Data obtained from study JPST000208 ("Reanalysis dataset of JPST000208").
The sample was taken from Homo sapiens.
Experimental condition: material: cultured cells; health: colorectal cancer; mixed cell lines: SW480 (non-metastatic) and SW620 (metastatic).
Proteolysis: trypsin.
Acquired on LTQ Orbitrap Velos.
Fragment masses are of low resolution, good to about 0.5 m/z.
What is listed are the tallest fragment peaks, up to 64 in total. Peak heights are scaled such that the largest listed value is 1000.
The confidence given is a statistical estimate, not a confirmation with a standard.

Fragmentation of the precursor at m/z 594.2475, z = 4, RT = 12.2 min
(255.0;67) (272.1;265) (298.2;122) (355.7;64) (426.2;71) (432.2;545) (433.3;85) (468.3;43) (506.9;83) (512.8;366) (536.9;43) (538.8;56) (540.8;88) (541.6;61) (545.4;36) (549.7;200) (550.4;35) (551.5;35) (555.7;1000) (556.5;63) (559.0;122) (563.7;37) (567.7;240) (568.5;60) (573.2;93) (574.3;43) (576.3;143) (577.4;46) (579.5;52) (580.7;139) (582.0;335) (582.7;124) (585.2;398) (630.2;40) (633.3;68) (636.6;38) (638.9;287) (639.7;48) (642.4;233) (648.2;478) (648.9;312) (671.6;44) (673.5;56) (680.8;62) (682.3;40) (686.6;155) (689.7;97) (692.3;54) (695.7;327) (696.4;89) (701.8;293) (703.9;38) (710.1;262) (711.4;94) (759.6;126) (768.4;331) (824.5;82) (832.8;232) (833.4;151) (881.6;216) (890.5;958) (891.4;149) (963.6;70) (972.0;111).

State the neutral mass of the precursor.
A neutral mass of 2372.961 Da follows from (m/z − 1.00728) × 4.

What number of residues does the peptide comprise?
Its length is 19 residues.

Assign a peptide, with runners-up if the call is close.
FNHHC[Carbamidomethyl]KDHTVSGDEDYC[Carbamidomethyl]PR (confidence 0.99)

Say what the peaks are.
272.1: y2, 298.2: y4^2+, 355.7: y5^2+, 432.2: y3, 433.3: y3 M+1, 512.8: b13^3+, 538.8: b8^2+, 540.8: y9-H2O^2+, 549.7: y9^2+, 555.7: b14^3+, 638.9: b10^2+, 648.2: b16^3+, 682.3: b11^2+, 692.3: y5-H2O, 696.4: b5, 701.8: b12-H2O^2+ or b17^3+, 710.1: y5, 768.4: b13^2+, 832.8: b14^2+, 890.5: b15^2+, 972.0: b16^2+

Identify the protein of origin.
Tyrosine-protein kinase BAZ1B (BAZ1B, Q9UIG0), residues 937 to 955.

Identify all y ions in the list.
y2, y3, y4, y5 and y9.